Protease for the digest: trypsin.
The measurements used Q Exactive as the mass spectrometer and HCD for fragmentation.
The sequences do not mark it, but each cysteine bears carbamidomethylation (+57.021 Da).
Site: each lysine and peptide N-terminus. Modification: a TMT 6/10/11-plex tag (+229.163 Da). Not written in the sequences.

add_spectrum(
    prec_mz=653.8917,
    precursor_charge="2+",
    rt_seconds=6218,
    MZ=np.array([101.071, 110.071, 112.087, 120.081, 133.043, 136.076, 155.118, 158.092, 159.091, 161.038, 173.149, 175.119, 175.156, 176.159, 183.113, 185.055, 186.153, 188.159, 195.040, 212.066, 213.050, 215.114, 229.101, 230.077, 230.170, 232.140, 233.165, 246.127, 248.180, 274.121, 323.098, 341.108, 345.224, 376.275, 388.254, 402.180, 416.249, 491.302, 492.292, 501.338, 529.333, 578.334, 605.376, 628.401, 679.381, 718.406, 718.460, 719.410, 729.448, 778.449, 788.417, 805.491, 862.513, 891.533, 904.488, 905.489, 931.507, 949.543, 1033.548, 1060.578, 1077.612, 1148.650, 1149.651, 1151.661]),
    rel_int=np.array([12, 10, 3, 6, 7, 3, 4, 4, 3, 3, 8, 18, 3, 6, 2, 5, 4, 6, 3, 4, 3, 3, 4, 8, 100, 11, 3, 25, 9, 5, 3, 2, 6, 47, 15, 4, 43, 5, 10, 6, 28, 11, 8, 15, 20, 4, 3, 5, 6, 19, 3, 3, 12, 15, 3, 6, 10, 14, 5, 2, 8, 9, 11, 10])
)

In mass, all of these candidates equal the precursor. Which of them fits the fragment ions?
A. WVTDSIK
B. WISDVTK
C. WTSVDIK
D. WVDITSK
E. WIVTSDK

Option E, WIVTSDK. Matched b and y ions by option: 4 for A, 6 for B, 4 for C, 4 for D and 11 for E.

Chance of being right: 99%
Fragment annotation:
159.091,imm(W)
230.170,tag ion
376.275,y1
388.254,a1
416.249,b1
491.302,y2
501.338,a2
529.333,b2
578.334,y3
628.401,b3
679.381,y4
729.448,b4
778.449,y5
891.533,y6
931.507,b6